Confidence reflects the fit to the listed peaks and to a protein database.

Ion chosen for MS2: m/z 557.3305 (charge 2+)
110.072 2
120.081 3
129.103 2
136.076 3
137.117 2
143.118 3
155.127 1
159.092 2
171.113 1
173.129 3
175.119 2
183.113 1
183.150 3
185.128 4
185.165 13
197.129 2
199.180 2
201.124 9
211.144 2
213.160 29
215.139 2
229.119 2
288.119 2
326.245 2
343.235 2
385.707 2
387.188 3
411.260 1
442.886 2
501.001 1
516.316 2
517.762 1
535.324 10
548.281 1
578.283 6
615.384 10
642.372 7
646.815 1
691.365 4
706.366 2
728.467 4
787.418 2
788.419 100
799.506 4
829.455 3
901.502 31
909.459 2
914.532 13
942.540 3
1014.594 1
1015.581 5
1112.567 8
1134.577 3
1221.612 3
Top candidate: VLLPLTYER[+10.0083]
Assignment confidence: 0.99
Precursor error: -0.4 ppm
Source protein: Signaling lymphocytic activation molecule (SLAMF1, Q13291)
Order not fixed by the main ion series: T6-E8
Fragment matches: [(185.128, "y1"), (578.283, "y4"), (691.365, "y5"), (788.419, "y6"), (901.502, "y7"), (1014.594, "y8"), (213.160, "b2"), (326.245, "b3"), (385.707, "y6-H2O^2"), (185.165, "a2"), (183.150, "internal LP-CO"), (197.129, "internal LT-H2O"), (211.144, "internal LP"), (215.139, "internal LT"), (136.076, "Imm-Y")]

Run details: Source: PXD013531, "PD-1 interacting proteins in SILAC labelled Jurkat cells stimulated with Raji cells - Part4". The specimen is from Homo sapiens. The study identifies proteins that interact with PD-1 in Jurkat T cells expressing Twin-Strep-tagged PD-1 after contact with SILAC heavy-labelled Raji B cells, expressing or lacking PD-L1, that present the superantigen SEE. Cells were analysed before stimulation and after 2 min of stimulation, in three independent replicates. Recorded for this sample: strain: Jurkat T cells with heavy-labelled Raji B cells; material: PD-1-OST affinity-purified complexes from cell lysate; extract: Strep-Tactin affinity purification. The sample was digested using trypsin. MS instrument: Orbitrap Fusion Lumos. Multiply charged fragments may be listed at their singly charged m/z, since the data were charge-deconvoluted.